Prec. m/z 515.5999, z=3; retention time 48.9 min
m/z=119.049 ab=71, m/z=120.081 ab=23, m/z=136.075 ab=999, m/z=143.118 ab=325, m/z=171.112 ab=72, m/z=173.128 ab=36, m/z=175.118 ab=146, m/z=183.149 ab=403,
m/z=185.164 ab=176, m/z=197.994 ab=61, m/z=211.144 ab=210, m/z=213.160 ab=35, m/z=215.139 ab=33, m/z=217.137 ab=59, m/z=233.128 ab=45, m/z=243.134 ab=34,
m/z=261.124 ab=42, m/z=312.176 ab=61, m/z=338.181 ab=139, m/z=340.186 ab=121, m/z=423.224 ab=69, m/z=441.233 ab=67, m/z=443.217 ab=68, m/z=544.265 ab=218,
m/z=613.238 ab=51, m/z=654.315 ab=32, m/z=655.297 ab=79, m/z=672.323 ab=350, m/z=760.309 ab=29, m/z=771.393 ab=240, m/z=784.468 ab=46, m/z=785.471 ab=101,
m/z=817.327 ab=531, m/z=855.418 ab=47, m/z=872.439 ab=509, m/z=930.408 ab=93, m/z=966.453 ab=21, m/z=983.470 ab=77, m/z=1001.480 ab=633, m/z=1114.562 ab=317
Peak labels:
- 175.118: y1 +R
- 312.176: y2 +H
- 443.217: y3 +M
- 544.265: y4 +T
- 672.323: y5 +Q
- 771.393: y6 +V
- 872.439: y7 +T
- 1001.480: y8 +E
- 1114.562: y9 +L
- 171.112: b2 +GL
- 654.315: y5-H2O
- 655.297: y5-NH3
- 855.418: y7-NH3
- 983.470: y8-H2O
- 143.118: a2
- 183.149: int(PL-CO)
- 211.144: int(PL)
- 215.139: int(LE-CO)
- 233.128: int(YP-CO)
- 243.134: int(LE)
- 261.124: int(YP)
- 340.186: int(PLE)
- 441.233: int(PLET)
- 136.075: immonium Y
First choice: GLYPLETVQTMHR - 99%
Modified residues: none; Calculated mass: 1543.7817 Da; Cleavages seen: 10 of 12; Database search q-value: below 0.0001; Protein match: Pyruvate kinase (A0A3Q0KH21); Protein positions: 380-392; Organism: Schistosoma mansoni
Looks chimeric with: VLGFC(cam)DYR [z=2] - b2 213.160, y2 338.181, y4 613.238, y5 760.309, y6 817.327, y7 930.408

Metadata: Source organism: Schistosoma mansoni. Conditions of this sample: material: esophageal fragment of adult worm; time: adult, 45 days after mouse infection. The protease used was trypsin. Note that the instrument was Q Exactive HF.